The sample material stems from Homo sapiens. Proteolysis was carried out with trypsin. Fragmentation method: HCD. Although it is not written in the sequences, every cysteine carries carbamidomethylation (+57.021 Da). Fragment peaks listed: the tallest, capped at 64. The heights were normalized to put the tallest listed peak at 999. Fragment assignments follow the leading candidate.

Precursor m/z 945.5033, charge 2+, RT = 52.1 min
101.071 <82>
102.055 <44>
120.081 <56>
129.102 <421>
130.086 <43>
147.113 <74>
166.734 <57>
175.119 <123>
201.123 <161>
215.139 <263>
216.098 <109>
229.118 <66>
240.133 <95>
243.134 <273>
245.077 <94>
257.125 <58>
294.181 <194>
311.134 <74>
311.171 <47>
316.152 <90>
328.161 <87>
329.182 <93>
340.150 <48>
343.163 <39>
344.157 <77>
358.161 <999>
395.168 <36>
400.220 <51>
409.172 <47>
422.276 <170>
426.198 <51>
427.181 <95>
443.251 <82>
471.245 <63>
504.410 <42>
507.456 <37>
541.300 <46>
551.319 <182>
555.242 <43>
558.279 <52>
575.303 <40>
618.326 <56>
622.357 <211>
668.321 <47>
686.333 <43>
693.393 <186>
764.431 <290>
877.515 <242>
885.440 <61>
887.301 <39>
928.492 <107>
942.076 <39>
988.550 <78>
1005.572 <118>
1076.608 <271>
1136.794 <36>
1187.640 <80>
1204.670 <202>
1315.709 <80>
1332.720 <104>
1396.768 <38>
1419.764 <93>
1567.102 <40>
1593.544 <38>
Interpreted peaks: 101.071 imm Q | 102.055 imm E | 120.081 imm F | 129.102 y1-H2O | 130.086 y1-NH3 | 147.113 y1 | 201.123 internal LS | 215.139 a2 | 216.098 internal SQ | 229.118 internal DL | 243.134 b2 | 245.077 internal ED | 257.125 internal QQ | 294.181 y2 | 311.171 internal LSQ-H2O | 316.152 internal DLS | 328.161 internal QQA | 329.182 internal LSQ | 340.150 b3-H2O | 343.163 internal AAAE | 344.157 internal SQQ | 358.161 b3 | 400.220 internal AAEK | 422.276 y3 | 443.251 a4 | 471.245 b4 | 551.319 y4 | 558.279 b5 | 622.357 y5 | 668.321 b6-H2O | 686.333 b6 | 693.393 y6 | 764.431 y7 | 877.515 y8 | 988.550 y9-NH3 | 1005.572 y9 | 1076.608 y10 | 1187.640 y11-NH3 | 1204.670 y11 | 1315.709 y12-NH3 | 1332.720 y12 | 1419.764 y13
Possible sequences: {"IEDLSQQAQLAAAEKFK": "near certain"}
Cleavages seen: 15 of 16 | Protein match: Nascent polypeptide-associated complex subunit alpha (NACA, Q13765) | Protein positions: 128-144